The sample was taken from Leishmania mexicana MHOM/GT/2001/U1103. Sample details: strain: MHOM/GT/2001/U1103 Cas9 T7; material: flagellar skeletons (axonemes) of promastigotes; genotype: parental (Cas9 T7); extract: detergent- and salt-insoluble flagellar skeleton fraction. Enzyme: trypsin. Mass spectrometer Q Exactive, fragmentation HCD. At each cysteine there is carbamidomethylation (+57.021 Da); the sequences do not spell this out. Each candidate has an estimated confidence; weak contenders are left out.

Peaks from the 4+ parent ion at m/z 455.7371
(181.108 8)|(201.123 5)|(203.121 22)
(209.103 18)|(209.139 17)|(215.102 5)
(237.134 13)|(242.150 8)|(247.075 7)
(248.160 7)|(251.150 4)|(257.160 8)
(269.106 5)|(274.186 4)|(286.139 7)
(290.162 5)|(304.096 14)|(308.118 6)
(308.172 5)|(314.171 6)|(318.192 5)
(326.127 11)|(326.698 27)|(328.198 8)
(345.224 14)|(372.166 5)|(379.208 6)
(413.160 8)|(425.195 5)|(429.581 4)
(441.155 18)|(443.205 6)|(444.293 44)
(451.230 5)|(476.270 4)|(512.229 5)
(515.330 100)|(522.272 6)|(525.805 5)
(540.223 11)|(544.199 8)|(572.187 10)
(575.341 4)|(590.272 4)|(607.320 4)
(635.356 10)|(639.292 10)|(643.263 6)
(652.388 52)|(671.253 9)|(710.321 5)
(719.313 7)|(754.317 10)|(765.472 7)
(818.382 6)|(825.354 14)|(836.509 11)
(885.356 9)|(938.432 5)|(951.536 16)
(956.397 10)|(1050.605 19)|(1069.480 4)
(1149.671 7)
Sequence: VMDGMHVVDAIHAVAVR, 99%
Monoisotopic mass: 1818.9233 Da
Precursor error: -2.2 ppm
Intensity explained: 74%
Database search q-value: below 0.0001
Protein: Cyclophilin type peptidyl-prolyl cis-trans isomerase (LMXM_01_0220, E9AJA8)
Residues: 297-313
Species: Leishmania mexicana
Precursor neutral mass: 1818.919 Da
Stretches of unproven order: V1-M5, V16-R17
Explained peaks:
(181.108 8) = internal-HA-CO|(201.123 5) = ?|(203.121 22) = a2
(209.103 18) = internal-HA|(209.139 17) = internal-HV-CO|(215.102 5) = internal-VD
(237.134 13) = internal-HV|(242.150 8) = internal-AVA|(247.075 7) = internal-MD
(248.160 7) = ?|(251.150 4) = internal-IH|(257.160 8) = y2-NH3
(269.106 5) = internal-MH|(274.186 4) = y2|(286.139 7) = internal-VDA
(290.162 5) = ?|(304.096 14) = internal-MDG|(308.118 6) = ?
(308.172 5) = internal-HAV|(314.171 6) = internal-VVD|(318.192 5) = ?
(326.127 11) = internal-GMH|(326.698 27) = y6++|(328.198 8) = y3-NH3
(345.224 14) = y3|(372.166 5) = ?|(379.208 6) = internal-HAVA
(413.160 8) = ?|(425.195 5) = internal-GMHV|(429.581 4) = y12+++
(441.155 18) = internal-DGMH|(443.205 6) = ?|(444.293 44) = y4
(451.230 5) = internal-HVVD|(476.270 4) = y9++|(512.229 5) = ?
(515.330 100) = y5|(522.272 6) = ?|(525.805 5) = y10++
(540.223 11) = ?|(544.199 8) = ?|(572.187 10) = ?
(575.341 4) = y11++|(590.272 4) = ?|(607.320 4) = ?
(635.356 10) = y6-NH3|(639.292 10) = ?|(643.263 6) = ?
(652.388 52) = y6|(671.253 9) = ?|(710.321 5) = ?
(719.313 7) = ?|(754.317 10) = ?|(765.472 7) = y7
(818.382 6) = ?|(825.354 14) = ?|(836.509 11) = y8
(885.356 9) = ?|(938.432 5) = ?|(951.536 16) = y9
(956.397 10) = ?|(1050.605 19) = y10|(1069.480 4) = ?
(1149.671 7) = y11